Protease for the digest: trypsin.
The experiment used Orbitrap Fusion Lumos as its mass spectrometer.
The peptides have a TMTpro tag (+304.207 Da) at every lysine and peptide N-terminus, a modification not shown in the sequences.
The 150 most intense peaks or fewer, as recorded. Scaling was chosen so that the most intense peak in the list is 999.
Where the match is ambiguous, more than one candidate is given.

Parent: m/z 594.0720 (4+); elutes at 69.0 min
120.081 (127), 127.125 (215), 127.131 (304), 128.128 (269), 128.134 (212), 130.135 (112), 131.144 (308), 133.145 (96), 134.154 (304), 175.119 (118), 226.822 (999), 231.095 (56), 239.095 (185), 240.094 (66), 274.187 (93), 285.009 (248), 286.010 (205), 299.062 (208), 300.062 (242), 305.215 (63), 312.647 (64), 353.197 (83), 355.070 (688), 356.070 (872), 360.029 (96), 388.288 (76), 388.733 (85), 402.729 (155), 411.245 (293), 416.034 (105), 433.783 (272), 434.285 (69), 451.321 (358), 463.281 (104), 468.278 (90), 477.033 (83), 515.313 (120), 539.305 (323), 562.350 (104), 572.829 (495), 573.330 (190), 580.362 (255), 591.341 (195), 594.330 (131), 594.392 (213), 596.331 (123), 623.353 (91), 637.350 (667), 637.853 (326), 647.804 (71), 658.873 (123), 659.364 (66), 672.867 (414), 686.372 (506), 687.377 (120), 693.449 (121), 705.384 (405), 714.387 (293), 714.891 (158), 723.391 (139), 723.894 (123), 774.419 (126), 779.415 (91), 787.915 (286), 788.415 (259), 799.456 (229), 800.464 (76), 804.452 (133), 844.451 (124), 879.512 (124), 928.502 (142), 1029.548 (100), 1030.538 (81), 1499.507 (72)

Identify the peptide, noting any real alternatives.
KEYDEATELFQHVR
Confidence: near certain

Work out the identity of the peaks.
175.119 is y1, 274.187 is y2, 411.245 is y3, 539.305 is y4, 686.372 is y5, 799.456 is y6, 928.502 is y7, 1029.548 is y8, 433.783 is b2^2, 515.313 is b3^2, 572.829 is b4^2, 637.350 is b5^2, 672.867 is b6^2, 723.391 is b7^2, 787.915 is b8^2, 844.451 is b9^2, 714.387 is b7-H2O^2, 231.095 is internal TE, 120.081 is imm F, 305.215 is tag ion, 127.125 is reporter ion, 127.131 is reporter ion, 128.128 is reporter ion, 128.134 is reporter ion, 130.135 is reporter ion, 131.144 is reporter ion, 133.145 is reporter ion, 134.154 is reporter ion, 434.285 is b2^2 iso1, 573.330 is b4^2 iso1, 637.853 is b5^2 iso1, 687.377 is y5 iso1, 714.891 is b7-H2O^2 iso1, 723.894 is b7^2 iso1, 788.415 is b8^2 iso1, 800.464 is y6 iso1

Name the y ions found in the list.
y1, y2, y3, y4, y5, y6, y7 and y8.

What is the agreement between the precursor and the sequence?
With a calculated m/z of 594.0728, the error comes to -1.4 ppm.

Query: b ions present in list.
b2, b3, b4, b5, b6, b7, b8 and b9.

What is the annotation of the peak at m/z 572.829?
m/z 572.829 is due to b4^2, that is, the first 4 residues (KEYD), charge 2+.